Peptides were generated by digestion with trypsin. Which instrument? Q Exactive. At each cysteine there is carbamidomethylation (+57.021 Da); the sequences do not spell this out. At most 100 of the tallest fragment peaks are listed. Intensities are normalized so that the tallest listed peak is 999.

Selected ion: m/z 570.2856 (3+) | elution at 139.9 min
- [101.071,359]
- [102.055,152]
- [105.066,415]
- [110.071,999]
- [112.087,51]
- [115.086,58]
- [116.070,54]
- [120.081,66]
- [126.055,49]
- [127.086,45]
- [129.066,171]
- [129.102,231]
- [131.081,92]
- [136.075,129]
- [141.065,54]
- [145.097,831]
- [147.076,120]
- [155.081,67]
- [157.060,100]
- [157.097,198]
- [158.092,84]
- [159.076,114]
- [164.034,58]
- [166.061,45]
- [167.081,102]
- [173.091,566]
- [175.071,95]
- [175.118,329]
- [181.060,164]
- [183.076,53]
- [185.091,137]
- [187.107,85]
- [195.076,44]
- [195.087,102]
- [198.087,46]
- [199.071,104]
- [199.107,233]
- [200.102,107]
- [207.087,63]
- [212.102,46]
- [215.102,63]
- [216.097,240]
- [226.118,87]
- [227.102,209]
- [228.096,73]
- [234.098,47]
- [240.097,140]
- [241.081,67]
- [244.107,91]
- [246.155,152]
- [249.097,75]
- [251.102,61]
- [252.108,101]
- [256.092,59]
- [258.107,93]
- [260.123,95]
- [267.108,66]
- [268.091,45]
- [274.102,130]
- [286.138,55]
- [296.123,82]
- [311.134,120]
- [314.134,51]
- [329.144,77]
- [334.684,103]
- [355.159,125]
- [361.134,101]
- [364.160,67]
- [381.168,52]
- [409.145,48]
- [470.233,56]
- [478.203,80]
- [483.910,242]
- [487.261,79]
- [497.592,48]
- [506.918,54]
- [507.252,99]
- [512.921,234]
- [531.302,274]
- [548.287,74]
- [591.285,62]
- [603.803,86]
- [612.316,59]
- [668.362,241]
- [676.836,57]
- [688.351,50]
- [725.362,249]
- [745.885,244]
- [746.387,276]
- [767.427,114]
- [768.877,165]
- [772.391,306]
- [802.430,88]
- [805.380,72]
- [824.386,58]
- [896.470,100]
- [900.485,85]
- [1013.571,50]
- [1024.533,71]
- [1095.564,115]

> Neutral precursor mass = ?
1707.835 Da, the result of (m/z minus 1.00728) times 3.

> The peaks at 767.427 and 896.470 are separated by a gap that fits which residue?
The distance between the peaks is 129.043, which fits the residue mass of glutamate (E), 129.043.

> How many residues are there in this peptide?
A total of 15 residues.

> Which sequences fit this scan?
TASPEQAQEVHGWIR
Match confidence: 0.99

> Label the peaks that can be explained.
imm Q	101.071
imm E	102.055
imm H	110.071
imm R-NH3	112.087
a2	145.097
b2-H2O	155.081
y1-NH3	158.092
b2	173.091
y1	175.118
b3	260.123
internal-SPE-H2O	296.123
internal-EQA-H2O	311.134
internal-SPE	314.134
internal-EQA	329.144
y5++	334.684
internal-PEQ	355.159
internal-HGW	381.168
y12+++	483.910
y13+++	512.921
y4	531.302
y9++	548.287
y10-NH3++	603.803
y10++	612.316
y5	668.362
y11++	676.836
y12++	725.362
y6	767.427
y13++	768.877
y7	896.470
y8	1024.533
y9	1095.564
Apparently also in the isolation window: SQSSADVLPEHNIKPSTPQSR (4+), giving b2 216.097, y4 487.261, y7 772.391, y8 900.485, y9 1013.571